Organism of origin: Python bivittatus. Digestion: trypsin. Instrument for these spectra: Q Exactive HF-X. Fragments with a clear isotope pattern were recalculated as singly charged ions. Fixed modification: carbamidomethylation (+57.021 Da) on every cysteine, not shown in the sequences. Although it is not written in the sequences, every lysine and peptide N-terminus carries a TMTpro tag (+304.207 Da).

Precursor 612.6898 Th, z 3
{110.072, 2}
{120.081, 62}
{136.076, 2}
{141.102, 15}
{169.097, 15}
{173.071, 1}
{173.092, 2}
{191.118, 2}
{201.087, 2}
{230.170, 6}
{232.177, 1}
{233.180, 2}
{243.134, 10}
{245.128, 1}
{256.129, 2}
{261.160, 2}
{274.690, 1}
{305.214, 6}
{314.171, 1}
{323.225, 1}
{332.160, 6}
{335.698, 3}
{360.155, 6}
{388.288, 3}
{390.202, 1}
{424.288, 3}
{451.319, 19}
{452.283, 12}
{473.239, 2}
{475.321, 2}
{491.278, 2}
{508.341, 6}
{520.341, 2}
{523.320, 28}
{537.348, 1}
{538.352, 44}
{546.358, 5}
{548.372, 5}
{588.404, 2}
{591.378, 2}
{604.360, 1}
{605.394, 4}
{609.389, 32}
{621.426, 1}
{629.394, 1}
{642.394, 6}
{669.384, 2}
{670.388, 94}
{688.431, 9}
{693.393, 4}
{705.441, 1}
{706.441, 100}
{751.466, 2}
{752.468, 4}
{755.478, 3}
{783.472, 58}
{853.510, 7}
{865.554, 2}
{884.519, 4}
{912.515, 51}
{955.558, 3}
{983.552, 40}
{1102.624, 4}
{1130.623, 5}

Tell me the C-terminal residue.
It is lysine (K).

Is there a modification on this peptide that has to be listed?
None.

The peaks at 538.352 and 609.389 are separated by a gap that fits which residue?
The distance between the peaks is 71.037, which fits the residue mass of alanine (A), 71.037.

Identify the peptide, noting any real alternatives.
FAFLEAFPASK
How sure: confident, 99%
Could also be: none in contention

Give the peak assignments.
120.08: immonium F | 141.10: internal PA-CO | 169.10: internal PA | 173.09: internal EA-CO | 201.09: internal EA | 243.13: internal LE | 245.13: internal FP | 256.13: internal PAS | 261.16: internal FL | 305.21: cleaved tag | 314.17: internal LEA | 390.20: internal FLE | 424.29: a1 | 451.32: y1 | 452.28: b1 | 520.34: y2-H2O | 523.32: b2 | 538.35: y2 | 591.38: y3-H2O | 609.39: y3 | 642.39: a3 | 670.39: b3 | 688.43: y4-H2O | 706.44: y4 | 755.48: a4 | 783.47: b4 | 853.51: y5 | 884.52: a5 | 912.52: b5 | 955.56: a6 | 983.55: b6 | 1102.62: a7 | 1130.62: b7

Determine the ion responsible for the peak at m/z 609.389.
The ion y3 gives the peak at m/z 609.389; it corresponds to the last 3 residues (ASK), charge 1+.

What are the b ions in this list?
b1, b2, b3, b4, b5, b6 and b7.

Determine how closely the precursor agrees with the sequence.
The calculated m/z comes out at 612.6899, for an error of -0.2 ppm.

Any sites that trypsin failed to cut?
No missed cleavages.